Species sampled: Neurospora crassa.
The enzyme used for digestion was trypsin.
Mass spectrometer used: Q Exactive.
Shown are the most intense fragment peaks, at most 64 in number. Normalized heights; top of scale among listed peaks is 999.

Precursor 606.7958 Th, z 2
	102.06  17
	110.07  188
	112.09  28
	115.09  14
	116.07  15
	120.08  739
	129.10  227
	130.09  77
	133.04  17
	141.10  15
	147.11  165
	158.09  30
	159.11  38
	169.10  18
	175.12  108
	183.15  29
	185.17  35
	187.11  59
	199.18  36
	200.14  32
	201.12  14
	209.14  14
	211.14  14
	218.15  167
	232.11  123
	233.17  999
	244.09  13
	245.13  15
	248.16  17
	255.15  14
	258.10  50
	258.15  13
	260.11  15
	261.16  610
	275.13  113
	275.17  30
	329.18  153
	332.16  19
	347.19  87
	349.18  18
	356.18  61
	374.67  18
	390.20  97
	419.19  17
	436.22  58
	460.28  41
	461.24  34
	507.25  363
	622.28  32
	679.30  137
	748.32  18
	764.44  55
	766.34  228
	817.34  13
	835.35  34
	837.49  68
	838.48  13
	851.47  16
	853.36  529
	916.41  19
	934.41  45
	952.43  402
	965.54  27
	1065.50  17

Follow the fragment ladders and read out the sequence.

For the precursor at m/z 606.7958 in charge state 2+, the neutral mass is 1211.577 Da.

y fragments, read from the C-terminus, starting with one water and one proton (19.018):
y1 175.12: +156.10 = R
y3 349.18: +174.06 = tentatively S + S
y4 436.22: +87.04 = S
y5 507.25: +71.03 = A
y6 622.28: +115.03 = D
y7 679.30: +57.02 = G
y8 766.34: +87.04 = S
y9 853.36: +87.02 = S
y10 952.43: +99.07 = V
Gap from the last y ion to MH+: 260.15 = a gap that fits F + L/I (order open)

These singly charged ions give only part of the sequence: (260.15 Da)VSSGDAS(174.06 Da)R.

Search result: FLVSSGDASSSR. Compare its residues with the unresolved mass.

260.15: FL, 260.152 by calculation
174.06: SS, 174.064 by calculation
Its calculated mass is 1211.578 Da, and the precursor gives 1211.577.

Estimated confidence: 99%
Labelled peaks:
| m/z | ion |
|---|---|
| 112.09 | R-NH3 immonium |
| 120.08 | F immonium |
| 158.09 | y1-NH3+ |
| 159.11 | VS-CO internal |
| 169.10 | VS-H2O internal |
| 175.12 | y1+ |
| 187.11 | VS internal |
| 233.17 | a2+ |
| 244.09 | GDA internal |
| 245.13 | y2-NH3+ |
| 261.16 | b2+ |
| 332.16 | y3-NH3+ |
| 349.18 | y3+ |
| 374.67 | y8-H2O++ |
| 419.19 | y4-NH3+ |
| 436.22 | y4+ |
| 507.25 | y5+ |
| 622.28 | y6+ |
| 679.30 | y7+ |
| 748.32 | y8-H2O+ |
| 766.34 | y8+ |
| 835.35 | y9-H2O+ |
| 853.36 | y9+ |
| 952.43 | y10+ |